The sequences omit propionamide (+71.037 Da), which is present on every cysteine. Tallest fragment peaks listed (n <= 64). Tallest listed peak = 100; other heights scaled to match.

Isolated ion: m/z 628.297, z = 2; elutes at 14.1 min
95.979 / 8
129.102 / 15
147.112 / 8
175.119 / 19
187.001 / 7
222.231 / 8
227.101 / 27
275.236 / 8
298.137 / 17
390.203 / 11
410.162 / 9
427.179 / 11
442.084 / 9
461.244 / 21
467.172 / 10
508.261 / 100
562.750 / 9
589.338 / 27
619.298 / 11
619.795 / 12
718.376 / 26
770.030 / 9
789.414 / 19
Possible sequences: {"(pyro)-QEPEAEKASQR": "secure"}
Elemental formula: C51H82N16O21 | Matched intensity: 77% | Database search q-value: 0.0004 | Residues whose order the peaks leave open: Q1-E2, P3-E4, S9-Q10
Fragment matches:
95.979 / 8 (none)
129.102 / 15 (none)
147.112 / 8 (none)
175.119 / 19 (y1)
187.001 / 7 (none)
222.231 / 8 (none)
227.101 / 27 (internal EP)
275.236 / 8 (none)
298.137 / 17 (internal PEA)
390.203 / 11 (y3)
410.162 / 9 (none)
427.179 / 11 (internal EPEA)
442.084 / 9 (none)
461.244 / 21 (y4)
467.172 / 10 (b4)
508.261 / 100 (y9 2+)
562.750 / 9 (none)
589.338 / 27 (y5)
619.298 / 11 (prec-H2O 2+)
619.795 / 12 (prec-NH3 2+)
718.376 / 26 (y6)
770.030 / 9 (none)
789.414 / 19 (y7)

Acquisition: The sample material stems from Bos taurus. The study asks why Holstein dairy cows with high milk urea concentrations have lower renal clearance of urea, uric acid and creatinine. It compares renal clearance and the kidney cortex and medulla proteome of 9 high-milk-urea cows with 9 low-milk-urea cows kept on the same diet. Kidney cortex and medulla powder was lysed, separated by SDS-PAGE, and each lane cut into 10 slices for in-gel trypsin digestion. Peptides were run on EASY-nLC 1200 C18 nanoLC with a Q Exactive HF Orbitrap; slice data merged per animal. Sample details: strain: German Holstein; material: kidney cortex and medulla; medium: total mixed ration, 15% crude protein. Proteolysis was carried out with trypsin. The data come from Q Exactive HF.